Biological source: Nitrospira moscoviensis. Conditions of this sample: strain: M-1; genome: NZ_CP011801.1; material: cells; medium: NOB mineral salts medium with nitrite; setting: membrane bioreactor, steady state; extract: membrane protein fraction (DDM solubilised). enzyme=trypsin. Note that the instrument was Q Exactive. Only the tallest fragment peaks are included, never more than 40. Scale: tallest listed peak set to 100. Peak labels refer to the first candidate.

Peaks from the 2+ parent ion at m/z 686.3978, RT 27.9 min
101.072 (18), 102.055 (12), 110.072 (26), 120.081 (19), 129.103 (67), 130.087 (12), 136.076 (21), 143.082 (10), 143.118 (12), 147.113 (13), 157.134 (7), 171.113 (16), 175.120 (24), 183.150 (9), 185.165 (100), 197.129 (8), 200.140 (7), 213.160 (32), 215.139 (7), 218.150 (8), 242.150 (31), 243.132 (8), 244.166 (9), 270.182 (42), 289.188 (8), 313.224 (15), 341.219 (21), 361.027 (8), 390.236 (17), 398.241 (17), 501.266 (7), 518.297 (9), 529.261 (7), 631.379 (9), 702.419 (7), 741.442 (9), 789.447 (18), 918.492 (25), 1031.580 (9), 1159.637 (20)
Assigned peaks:
| m/z | ion |
|---|---|
| 147.11 | y1 |
| 218.15 | y2 |
| 289.19 | y3 |
| 390.24 | y4 |
| 518.30 | y5 |
| 631.38 | y6 |
| 702.42 | y7 |
| 789.45 | y8 |
| 918.49 | y9 |
| 1031.58 | y10 |
| 1159.64 | y12 |
| 213.16 | b2 |
| 270.18 | b3 |
| 341.22 | b4 |
| 129.10 | y1-H2O |
| 130.09 | y1-NH3 |
| 200.14 | y2-H2O |
| 501.27 | y5-NH3 |
| 185.17 | a2 |
| 313.22 | a4 |
| 143.08 | int. AA |
| 143.12 | int. IG-CO |
| 171.11 | int. IG |
| 242.15 | int. LQ |
| 101.07 | immonium Q |
| 102.06 | immonium E |
Candidates: {"VIGAIESALQTAAK": 0.99}
Mods: none
Chemical formula: C60H106N16O20
Precursor error: +3.0 ppm
Share of listed intensity explained: 75%
Bond coverage: 12 of 13
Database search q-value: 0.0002
Protein match: Transcription termination/antitermination protein NusA (nusA, A0A0K2GIS2)
Protein positions: 23-36
Neutral mass: 1370.781 Da
Residues whose order the peaks leave open: V1-I2